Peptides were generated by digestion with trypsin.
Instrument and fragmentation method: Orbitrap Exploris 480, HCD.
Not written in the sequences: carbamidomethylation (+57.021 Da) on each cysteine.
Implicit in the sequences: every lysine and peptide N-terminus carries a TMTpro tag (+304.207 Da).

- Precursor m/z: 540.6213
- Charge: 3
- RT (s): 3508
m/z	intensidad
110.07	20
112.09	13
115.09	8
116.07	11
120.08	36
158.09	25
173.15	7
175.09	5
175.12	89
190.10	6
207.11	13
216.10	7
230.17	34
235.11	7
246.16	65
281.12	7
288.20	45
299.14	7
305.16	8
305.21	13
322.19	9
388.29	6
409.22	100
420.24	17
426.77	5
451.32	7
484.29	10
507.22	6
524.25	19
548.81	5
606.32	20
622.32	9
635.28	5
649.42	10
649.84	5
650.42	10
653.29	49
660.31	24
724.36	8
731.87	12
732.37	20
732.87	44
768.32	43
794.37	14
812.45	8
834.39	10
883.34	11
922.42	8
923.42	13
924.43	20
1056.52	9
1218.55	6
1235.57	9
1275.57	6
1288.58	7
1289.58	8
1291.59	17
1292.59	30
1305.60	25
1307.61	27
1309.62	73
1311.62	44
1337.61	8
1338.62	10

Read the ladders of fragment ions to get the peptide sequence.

The precursor sits at m/z 540.6213 with charge 3+, so the neutral mass is 1618.842 Da.

y ladder, starting at 19.018 for water plus a proton, read from the C-terminus:
y1 175.12: +156.10 = R
y2 322.19: +147.07 = F
y3 409.22: +87.03 = S
y4 524.25: +115.03 = D
y5 653.29: +129.04 = E
y6 768.32: +115.03 = D
y7 883.34: +115.02 = D
Intact peptide (MH+) less the final y ion: 736.51 = K(+304.21) with the terminal +304.21

Matched to KDDEDSFR, 1618.845 Da calc.

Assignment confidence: 99%
Annotation: 409.22 (y3), 175.12 (y1), 653.29 (y5), 768.32 (y6), 120.08 (immonium F), 158.09 (y1-NH3), 606.32 (b5^2+), 524.25 (y4), 112.09 (immonium R-NH3), 305.21 (whole tag), 883.34 (y7), 484.29 (b3^2+), 322.19 (y2), 305.16 (y2-NH3), 507.22 (y4-NH3), 649.84 (b6^2+), 426.77 (b2^2+), 548.81 (b4^2+), 635.28 (y5-H2O)